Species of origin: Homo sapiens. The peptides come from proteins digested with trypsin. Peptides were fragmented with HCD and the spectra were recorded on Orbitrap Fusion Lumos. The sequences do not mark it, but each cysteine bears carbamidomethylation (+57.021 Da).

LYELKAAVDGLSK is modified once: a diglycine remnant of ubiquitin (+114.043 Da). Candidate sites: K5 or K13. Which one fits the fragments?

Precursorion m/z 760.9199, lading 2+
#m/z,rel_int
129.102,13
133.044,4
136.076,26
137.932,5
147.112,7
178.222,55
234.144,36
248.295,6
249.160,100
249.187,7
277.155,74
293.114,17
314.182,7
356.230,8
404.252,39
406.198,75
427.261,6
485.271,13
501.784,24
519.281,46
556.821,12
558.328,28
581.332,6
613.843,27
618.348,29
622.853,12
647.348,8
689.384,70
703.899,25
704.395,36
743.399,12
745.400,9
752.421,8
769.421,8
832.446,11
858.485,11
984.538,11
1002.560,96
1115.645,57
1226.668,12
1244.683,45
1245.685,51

The modification sits at K5, so the peptide is LYELK(gg)AAVDGLSK. Putting the modification on K5 matches y2 at 234.144, y4 at 404.252 and y7 at 689.384; putting it on K13 does not.

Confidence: very strong, 99%
Fragment ions: y1-H2O = 129.102 | immonium Y = 136.076 | y1 = 147.112 | y2 = 234.144 | a2 = 249.160 | b2 = 277.155 | internal YE = 293.114 | internal K(gg)A = 314.182 | internal LK(gg) = 356.230 | y4 = 404.252 | b3 = 406.198 | internal ELK(gg) = 485.271 | b8^2 = 501.784 | b4 = 519.281 | y10^2 = 558.328 | y11-H2O^2 = 613.843 | y6 = 618.348 | y11^2 = 622.853 | y7 = 689.384 | b5-H2O = 743.399 | b6 = 832.446 | b8 = 1002.560 | y10 = 1115.645 | y11-H2O = 1226.668 | y11 = 1244.683 | y11+i = 1245.685